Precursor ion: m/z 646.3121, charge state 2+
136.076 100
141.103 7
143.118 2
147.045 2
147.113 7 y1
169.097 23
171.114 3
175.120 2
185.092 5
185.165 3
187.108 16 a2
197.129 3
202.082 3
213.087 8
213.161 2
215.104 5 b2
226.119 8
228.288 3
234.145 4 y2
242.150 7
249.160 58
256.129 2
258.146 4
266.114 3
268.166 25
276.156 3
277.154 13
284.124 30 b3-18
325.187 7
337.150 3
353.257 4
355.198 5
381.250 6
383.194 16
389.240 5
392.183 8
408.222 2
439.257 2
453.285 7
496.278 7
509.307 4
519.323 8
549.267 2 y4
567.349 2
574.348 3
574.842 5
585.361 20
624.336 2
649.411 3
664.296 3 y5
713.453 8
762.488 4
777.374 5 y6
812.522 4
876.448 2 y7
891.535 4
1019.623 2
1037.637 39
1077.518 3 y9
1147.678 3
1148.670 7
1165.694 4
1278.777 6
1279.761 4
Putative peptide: DVSNVLDWESK
How sure: good, 90%
PTMs: none
Formula: C56H86N14O21
Calculated mass: 1290.6092 Da
Precursor error: +0.3 ppm
Share of listed intensity explained: 13%
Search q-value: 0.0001
From protein: Cytoplasmic aconitate hydratase (A0A8R1WGX6)
Protein positions: 61-71
Species: Bombyx mori
Neutral mass: 1290.610 Da
Another precursor seems to contribute: YLDPAVIQPQVKPVLEK (3+, m/z 646.37): y2 276.156, b2 277.154, y3 389.240, b3 392.183, y5 585.361, y6 713.453, y7 812.522, y9 1037.637, y10 1165.694, y11 1278.777

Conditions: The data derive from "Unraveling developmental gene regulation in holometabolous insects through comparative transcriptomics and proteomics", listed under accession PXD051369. The sample was obtained from Bombyx mori. Recorded for this sample: material: whole animal; time: egg, freshly laid (white); stage: egg. Digestion protease: trypsin. Note that the data were acquired on Orbitrap Exploris 480 with HCD fragmentation.